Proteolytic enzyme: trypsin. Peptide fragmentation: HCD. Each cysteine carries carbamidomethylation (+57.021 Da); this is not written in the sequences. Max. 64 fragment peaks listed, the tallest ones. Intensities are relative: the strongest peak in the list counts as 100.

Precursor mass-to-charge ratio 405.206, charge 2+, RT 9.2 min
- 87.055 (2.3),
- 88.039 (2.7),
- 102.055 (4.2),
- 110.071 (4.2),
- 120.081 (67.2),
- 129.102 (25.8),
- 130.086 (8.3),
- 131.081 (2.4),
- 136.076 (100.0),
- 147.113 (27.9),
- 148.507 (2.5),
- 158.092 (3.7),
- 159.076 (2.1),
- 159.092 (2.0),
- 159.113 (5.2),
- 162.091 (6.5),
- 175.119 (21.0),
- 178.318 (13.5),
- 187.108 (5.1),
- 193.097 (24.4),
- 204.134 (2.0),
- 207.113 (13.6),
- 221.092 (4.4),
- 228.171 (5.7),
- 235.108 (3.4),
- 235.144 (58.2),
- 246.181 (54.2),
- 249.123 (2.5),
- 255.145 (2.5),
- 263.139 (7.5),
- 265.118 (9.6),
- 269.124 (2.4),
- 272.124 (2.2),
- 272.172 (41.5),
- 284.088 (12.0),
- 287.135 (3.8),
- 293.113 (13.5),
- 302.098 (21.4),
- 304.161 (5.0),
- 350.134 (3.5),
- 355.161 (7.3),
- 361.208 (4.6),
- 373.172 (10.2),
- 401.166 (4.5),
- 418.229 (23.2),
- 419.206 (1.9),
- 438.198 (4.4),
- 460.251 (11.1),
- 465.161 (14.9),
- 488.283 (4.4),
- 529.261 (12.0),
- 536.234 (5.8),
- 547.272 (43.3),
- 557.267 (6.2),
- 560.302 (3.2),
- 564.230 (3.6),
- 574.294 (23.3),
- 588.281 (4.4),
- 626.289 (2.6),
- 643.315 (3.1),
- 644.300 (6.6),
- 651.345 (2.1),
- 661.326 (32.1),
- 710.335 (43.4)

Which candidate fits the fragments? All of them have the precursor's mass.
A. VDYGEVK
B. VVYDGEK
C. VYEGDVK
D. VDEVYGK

C, peptide VYEGDVK.

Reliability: almost certain
Peak identities: 147.11 is y1+ +K; 246.18 is y2+ +V; 361.21 is y3+ +D; 418.23 is y4+ +G; 547.27 is y5+ +E; 710.34 is y6+ +Y; 263.14 is b2+ +VY; 564.23 is b5+ +EGD; 129.10 is y1-H2O+; 130.09 is y1-NH3+; 228.17 is y2-H2O+; 529.26 is y5-H2O+; 235.14 is a2+; 536.23 is a5+; 265.12 is YE-CO internal; 272.12 is GDV internal; 284.09 is EGD-H2O internal; 293.11 is YE internal; 302.10 is EGD internal; 350.13 is YEG internal; 401.17 is EGDV internal; 465.16 is YEGD internal; 88.04 is imm. D; 102.06 is imm. E; 136.08 is imm. Y